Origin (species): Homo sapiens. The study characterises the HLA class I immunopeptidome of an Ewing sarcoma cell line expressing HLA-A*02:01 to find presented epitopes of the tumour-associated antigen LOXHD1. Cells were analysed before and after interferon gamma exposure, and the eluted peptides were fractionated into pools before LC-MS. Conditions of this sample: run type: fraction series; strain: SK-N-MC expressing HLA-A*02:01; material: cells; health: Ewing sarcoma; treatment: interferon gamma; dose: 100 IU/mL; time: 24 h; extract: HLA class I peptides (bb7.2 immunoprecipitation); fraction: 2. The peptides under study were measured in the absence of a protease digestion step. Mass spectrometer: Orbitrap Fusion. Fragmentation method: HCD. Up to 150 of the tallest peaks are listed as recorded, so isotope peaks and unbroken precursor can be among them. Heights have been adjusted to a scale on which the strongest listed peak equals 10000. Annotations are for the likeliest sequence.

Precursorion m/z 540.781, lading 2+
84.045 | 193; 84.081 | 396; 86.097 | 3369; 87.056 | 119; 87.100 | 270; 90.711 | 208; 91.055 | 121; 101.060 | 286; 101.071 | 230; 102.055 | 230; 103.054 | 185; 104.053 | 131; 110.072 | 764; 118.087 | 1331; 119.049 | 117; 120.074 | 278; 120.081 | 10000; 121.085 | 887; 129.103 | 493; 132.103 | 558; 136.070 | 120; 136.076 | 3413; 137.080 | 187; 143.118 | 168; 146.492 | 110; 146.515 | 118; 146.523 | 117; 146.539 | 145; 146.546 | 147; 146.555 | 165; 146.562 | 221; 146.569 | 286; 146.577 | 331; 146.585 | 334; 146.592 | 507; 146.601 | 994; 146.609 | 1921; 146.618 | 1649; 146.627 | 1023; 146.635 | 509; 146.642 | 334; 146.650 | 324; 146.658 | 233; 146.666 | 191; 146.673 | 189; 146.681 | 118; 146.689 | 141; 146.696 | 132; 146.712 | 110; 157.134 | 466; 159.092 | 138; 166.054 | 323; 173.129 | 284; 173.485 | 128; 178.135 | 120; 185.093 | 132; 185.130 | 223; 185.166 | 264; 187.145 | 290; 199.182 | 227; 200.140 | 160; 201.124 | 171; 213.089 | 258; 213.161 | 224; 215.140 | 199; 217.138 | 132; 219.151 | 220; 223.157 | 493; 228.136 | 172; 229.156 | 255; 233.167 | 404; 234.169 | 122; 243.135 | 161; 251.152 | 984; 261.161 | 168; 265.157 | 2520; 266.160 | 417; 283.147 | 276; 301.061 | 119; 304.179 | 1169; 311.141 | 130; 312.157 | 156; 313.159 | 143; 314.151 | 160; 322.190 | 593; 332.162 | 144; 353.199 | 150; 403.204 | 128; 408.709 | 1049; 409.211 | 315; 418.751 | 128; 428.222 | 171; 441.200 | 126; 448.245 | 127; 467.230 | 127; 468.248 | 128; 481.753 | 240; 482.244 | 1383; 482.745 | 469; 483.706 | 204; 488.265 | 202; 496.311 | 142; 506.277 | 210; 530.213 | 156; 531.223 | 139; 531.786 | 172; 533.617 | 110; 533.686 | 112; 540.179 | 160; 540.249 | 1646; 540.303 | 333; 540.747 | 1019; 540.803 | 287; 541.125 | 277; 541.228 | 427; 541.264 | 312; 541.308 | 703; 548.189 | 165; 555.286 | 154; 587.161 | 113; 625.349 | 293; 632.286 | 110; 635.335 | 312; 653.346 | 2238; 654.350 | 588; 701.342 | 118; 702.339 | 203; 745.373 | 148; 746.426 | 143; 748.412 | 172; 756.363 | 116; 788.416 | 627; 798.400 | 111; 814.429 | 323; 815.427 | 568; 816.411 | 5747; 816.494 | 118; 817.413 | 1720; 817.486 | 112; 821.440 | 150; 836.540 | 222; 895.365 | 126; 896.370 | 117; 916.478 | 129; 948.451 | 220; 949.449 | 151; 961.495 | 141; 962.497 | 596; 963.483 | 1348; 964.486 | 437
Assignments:
118.087: y1 +V
265.157: y2 +F
428.222: y3 +Y
251.152: b2 +HL
322.190: b3 +A
506.277: b5 +PS
653.346: b6 +F
816.411: b7 +Y
408.709: b7(2+)
963.483: b8 +F
482.244: b8(2+)
304.179: b3-H2O
488.265: b5-H2O
635.335: b6-H2O
798.400: b7-H2O
223.157: a2
625.349: a6
788.416: a7
157.134: int. LA-CO
185.093: int. PS
185.130: int. LA
283.147: int. FY-CO
311.141: int. FY
314.151: int. PSF-H2O
332.162: int. PSF
403.204: int. APSF
86.097: immonium L/I
110.072: immonium H
120.081: immonium F
136.076: immonium Y
87.100: immonium L/I M+1
121.085: immonium F M+1
137.080: immonium Y M+1
266.160: y2 M+1
409.211: b7(2+) M+1
482.745: b8(2+) M+1
654.350: b6 M+1
817.413: b7 M+1
964.486: b8 M+1
Proposed peptide: HLAPSFYFV
Probability correct: 0.99
Elemental formula: C55H73N11O12
Theoretical neutral mass: 1079.5440 Da
Bond coverage: 6 of 8
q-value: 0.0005
Observed mass: 1079.547 Da
Residues whose order the peaks leave open: H1-L2, P4-S5